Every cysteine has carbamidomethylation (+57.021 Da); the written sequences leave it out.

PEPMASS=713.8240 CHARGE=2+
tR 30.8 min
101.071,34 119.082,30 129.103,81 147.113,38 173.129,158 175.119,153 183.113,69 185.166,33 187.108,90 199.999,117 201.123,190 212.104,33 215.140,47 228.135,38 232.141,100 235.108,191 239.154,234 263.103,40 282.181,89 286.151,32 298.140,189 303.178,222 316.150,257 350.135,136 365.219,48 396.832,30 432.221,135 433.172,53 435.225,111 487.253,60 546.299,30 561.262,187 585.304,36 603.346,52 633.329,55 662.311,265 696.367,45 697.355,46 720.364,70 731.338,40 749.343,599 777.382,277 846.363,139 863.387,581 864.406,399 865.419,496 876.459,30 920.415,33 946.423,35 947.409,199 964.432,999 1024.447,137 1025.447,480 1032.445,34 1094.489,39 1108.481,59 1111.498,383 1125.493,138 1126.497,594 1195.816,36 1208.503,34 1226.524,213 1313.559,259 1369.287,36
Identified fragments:
175.119	y1+ +R
303.178	y2+ +Q
432.221	y3+ +E
561.262	y4+ +E
662.311	y5+ +T
749.343	y6+ +S
863.387	y7+ +N
964.432	y8+ +T
1111.498	y9+ +F
1226.524	y10+ +D
1313.559	y11+ +S
201.123	b2+ +LS
316.150	b3+ +D
286.151	y2-NH3+
731.338	y6-H2O+
846.363	y7-NH3+
946.423	y8-H2O+
947.409	y8-NH3+
183.113	b2-H2O+
298.140	b3-H2O+
173.129	a2+
235.108	int(DF-CO)
263.103	int(DF)
350.135	int(SDF)
101.071	immonium Q
ID: LSDFTNSTEEQR
Est. probability: 99%
Share of listed intensity explained: 56%
Bonds covered: 11 of 11
From protein: PASTA domain-containing protein (FUT82_09325, A0A0B7GWH7)
Position in protein: 242-253
Measured neutral mass: 1425.633 Da
Specificity: one end was not made by the enzyme
Order not shown by the fragments: none

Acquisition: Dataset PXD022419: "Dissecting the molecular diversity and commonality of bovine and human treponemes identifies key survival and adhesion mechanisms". Sample details: organism: Treponema phagedenis; material: cell pellet. Enzymatic digestion was performed using trypsin. Acquisition was done on Q Exactive.